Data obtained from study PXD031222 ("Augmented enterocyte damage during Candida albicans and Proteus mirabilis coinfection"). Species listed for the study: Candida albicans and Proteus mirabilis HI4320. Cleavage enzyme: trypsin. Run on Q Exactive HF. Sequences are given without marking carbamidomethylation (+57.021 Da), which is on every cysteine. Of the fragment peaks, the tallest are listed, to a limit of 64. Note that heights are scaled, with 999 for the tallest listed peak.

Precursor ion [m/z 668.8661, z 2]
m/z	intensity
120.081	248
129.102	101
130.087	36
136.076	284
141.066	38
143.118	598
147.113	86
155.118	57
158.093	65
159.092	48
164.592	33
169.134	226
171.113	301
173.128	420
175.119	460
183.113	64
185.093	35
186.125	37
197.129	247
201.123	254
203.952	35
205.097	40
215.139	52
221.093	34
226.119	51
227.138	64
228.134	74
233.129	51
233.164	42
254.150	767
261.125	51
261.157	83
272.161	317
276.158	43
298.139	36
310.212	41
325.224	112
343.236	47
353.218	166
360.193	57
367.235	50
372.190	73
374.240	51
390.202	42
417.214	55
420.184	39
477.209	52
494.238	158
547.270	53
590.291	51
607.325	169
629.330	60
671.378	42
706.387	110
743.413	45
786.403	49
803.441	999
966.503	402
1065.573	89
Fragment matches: 120.081 [imm. F] | 136.076 [imm. Y] | 143.118 [a2] | 158.093 [y1-NH3] | 169.134 [PV-CO internal] | 171.113 [b2] | 173.128 [TV-CO internal] | 175.119 [y1] | 183.113 [TV-H2O internal] | 197.129 [PV internal] | 201.123 [TV internal] | 205.097 [GF internal] | 215.139 [IT internal] | 233.129 [YP-CO internal] | 254.150 [b3-H2O] | 261.125 [YP internal] | 272.161 [b3] | 310.212 [PVI internal] | 353.218 [b4-H2O] | 360.193 [VYP internal] | 367.235 [PVIG internal] | 420.184 [y3-NH3] | 477.209 [y4-NH3] | 494.238 [y4] | 590.291 [y5-NH3] | 607.325 [y5] | 629.330 [PVIGFD internal] | 706.387 [y6] | 803.441 [y7] | 966.503 [y8] | 1065.573 [y9]
Peptide call: GITVYPVIGFDR [firm]
Modified residues: none
Calculated monoisotopic mass: 1335.7187 Da
Error: -0.8 ppm
Explained intensity: 82%
Bonds covered: 8 of 11
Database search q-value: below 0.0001
Protein match: Phage-related protein (PMI3497, B4F2R3)
Protein's organism: Proteus mirabilis
Order not fixed by the main ion series: G1-I2, G9-D11